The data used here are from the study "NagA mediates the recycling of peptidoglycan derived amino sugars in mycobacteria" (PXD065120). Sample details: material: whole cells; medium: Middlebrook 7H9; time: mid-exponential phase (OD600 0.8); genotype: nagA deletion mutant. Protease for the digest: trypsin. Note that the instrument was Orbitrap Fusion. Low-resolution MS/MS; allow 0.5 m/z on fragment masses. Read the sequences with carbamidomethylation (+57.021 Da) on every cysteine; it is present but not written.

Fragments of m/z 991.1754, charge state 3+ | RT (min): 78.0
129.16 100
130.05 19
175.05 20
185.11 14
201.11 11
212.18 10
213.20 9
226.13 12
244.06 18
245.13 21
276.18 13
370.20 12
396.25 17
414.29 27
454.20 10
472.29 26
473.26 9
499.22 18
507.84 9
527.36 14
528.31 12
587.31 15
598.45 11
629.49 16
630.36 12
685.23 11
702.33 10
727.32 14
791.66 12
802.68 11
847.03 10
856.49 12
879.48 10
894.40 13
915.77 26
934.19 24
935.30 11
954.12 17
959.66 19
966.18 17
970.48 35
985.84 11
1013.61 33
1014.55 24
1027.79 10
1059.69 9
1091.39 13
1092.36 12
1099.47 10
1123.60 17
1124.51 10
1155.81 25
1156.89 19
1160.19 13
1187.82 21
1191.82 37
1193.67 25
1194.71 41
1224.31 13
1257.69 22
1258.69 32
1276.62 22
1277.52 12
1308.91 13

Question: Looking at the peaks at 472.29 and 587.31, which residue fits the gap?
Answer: They sit 115.02 apart, and that matches aspartate (D) (residue mass 115.03).

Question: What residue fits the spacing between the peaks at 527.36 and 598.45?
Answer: Spacing 71.09 -> alanine (A), residue mass 71.04.

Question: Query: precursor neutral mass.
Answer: Neutral mass = 3 × (m/z − 1.00728) = 2970.504 Da.

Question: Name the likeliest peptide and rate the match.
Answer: IDKGLAEEADGVQLM[Oxidation]KPM[Oxidation]PTLDDLLAR
Match probability: 99%

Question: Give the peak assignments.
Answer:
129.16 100 n/a
130.05 19 n/a
175.05 20 y1
185.11 14 n/a
201.11 11 a2
212.18 10 n/a
213.20 9 n/a
226.13 12 n/a
244.06 18 n/a
245.13 21 n/a
276.18 13 n/a
370.20 12 n/a
396.25 17 b4-H2O
414.29 27 b4
454.20 10 n/a
472.29 26 y4
473.26 9 y4 13C
499.22 18 n/a
507.84 9 n/a
527.36 14 b5
528.31 12 n/a
587.31 15 y5
598.45 11 b6
629.49 16 y11^2+
630.36 12 n/a
685.23 11 n/a
702.33 10 y6
727.32 14 b7
791.66 12 n/a
802.68 11 n/a
847.03 10 n/a
856.49 12 b8
879.48 10 n/a
894.40 13 n/a
915.77 26 n/a
934.19 24 n/a
935.30 11 n/a
954.12 17 n/a
959.66 19 n/a
966.18 17 n/a
970.48 35 n/a
985.84 11 n/a
1013.61 33 y9
1014.55 24 y9 13C
1027.79 10 n/a
1059.69 9 n/a
1091.39 13 n/a
1092.36 12 n/a
1099.47 10 b11
1123.60 17 n/a
1124.51 10 n/a
1155.81 25 n/a
1156.89 19 n/a
1160.19 13 n/a
1187.82 21 y21^2+
1191.82 37 n/a
1193.67 25 n/a
1194.71 41 n/a
1224.31 13 n/a
1257.69 22 y11
1258.69 32 n/a
1276.62 22 n/a
1277.52 12 n/a
1308.91 13 n/a

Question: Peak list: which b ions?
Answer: b4, b5, b6, b7, b8 and b11.

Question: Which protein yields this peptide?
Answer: Fructose-bisphosphate aldolase class 1 (MSMEG_3507, A0QY23), residues 104 to 130.

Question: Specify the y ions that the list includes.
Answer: y1, y4, y5, y6, y9, y11 and y21.